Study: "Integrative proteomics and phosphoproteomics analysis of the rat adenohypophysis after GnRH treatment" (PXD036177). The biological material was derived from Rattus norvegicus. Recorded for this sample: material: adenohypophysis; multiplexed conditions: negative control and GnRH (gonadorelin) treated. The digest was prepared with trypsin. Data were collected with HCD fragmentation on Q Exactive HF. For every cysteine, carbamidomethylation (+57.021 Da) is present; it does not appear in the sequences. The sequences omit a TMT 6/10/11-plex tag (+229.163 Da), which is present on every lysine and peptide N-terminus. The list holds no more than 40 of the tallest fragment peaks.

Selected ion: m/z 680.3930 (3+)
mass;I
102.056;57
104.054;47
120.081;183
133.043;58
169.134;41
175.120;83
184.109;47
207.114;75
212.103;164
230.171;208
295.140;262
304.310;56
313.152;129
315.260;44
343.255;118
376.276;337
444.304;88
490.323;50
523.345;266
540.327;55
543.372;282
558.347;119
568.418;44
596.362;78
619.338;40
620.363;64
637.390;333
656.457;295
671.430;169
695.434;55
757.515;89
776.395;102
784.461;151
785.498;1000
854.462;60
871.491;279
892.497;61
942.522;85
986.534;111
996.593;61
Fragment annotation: b5+ = 785.498, y1+ = 376.276, y3+ = 637.390, b4+ = 656.457, b3+ = 543.372, y5+ = 871.491, y2+ = 523.345, internal-PNT-H2O = 295.140, tag ion = 230.171, imm(F) = 120.081, internal-PN = 212.103, y4+ = 784.461, internal-PNT = 313.152, b1+ = 343.255, b2+ = 444.304, y6+ = 942.522, y3-NH3+ = 620.363, b7+ = 996.593, y5-NH3+ = 854.462, imm(E) = 102.056, internal-PN-CO = 184.109, a1+ = 315.260
Peptide candidates:
1) LTVLEPNTASFNFK (0.99)
Chemical formula: C89[13C]8H153N19[15N]2O26
Precursor mass error: +3.3 ppm
Share of listed intensity explained: 77%
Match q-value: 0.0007
Source protein: Phosphatidylinositol-3,5-bisphosphate 3-phosphatase MTMR6 (Mtmr6, A0A0G2JXT6)
Residues: 518-531
Organism: Rattus norvegicus
Observed mass: 2038.157 Da
Order taken from the database: P6-N7